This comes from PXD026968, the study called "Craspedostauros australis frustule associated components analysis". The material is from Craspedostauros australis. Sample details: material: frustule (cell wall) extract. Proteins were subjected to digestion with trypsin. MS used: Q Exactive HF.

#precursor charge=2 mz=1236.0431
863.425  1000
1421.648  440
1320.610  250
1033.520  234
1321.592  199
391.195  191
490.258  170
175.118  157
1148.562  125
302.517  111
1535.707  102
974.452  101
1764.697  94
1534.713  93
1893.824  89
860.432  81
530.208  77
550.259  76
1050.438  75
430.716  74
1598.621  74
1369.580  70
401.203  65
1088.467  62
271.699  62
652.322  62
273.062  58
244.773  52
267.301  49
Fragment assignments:
* 175.118 = y1 +R
* 391.195 = y3 +SE
* 490.258 = y4 +V
* 863.425 = y7 +PFE
* 1033.520 = y9 +GI
* 1148.562 = y10 +D
* 1320.610 = y12 +GD
* 1421.648 = y13 +T
* 1534.713 = y14 +I
* 1893.824 = y17 +DDE
* 1050.438 = b9
* 1088.467 = y20-NH3^2+
* 401.203 = internal EITG
* 1535.707 = y14 isotope
Sequence: YDEGLDDEITGDDGIPFEVSER, 90%
Modifications: none
Chemical formula: C105H155N25O44
Protein match: Uncharacterized protein (CAUS1442_LOCUS610, A0A7R9WMW6)
Taxon: Craspedostauros australis
Neutral mass: 2470.072 Da
Residues whose order the peaks leave open: Y1-L5, D6-E8, G11-D12, G14-I15, P16-E18, S20-E21